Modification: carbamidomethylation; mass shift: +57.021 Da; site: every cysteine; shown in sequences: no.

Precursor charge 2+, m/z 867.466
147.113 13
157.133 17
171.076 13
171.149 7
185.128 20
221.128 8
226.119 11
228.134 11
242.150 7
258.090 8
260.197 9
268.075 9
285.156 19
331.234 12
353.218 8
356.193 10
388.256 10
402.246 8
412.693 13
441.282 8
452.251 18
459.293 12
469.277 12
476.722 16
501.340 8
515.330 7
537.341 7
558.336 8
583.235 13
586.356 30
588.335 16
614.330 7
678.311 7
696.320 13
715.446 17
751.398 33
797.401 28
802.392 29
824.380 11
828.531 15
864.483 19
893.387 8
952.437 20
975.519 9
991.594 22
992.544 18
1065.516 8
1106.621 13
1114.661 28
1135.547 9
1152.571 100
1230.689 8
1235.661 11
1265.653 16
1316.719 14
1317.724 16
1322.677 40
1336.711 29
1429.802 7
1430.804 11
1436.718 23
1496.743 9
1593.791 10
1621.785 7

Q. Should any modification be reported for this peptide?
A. The answer is no.

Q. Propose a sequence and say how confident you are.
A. LALNGICQLYEQAIK (99%)

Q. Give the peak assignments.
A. y1 at 147.113, y2 at 260.197, y3 at 331.234, y4 at 459.293, y5 at 588.335, y6 at 751.398, y7 at 864.483, y8 at 992.544, y9 at 1152.571, y10 at 1265.653, y11 at 1322.677, y12 at 1436.718, b2 at 185.128, b5 at 469.277, y4-18 at 441.282, y8-17 at 975.519, y9-17 at 1135.547, b5-17 at 452.251, a2 at 157.133, LN internal at 228.134, QL internal at 242.150, LNG internal at 285.156, ALNG internal at 356.193

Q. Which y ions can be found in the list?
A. y1, y2, y3, y4, y5, y6, y7, y8, y9, y10, y11 and y12.

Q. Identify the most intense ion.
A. The signal at m/z 1152.571 corresponds to y9, namely the last 9 residues (CQLYEQAIK), charge 1+.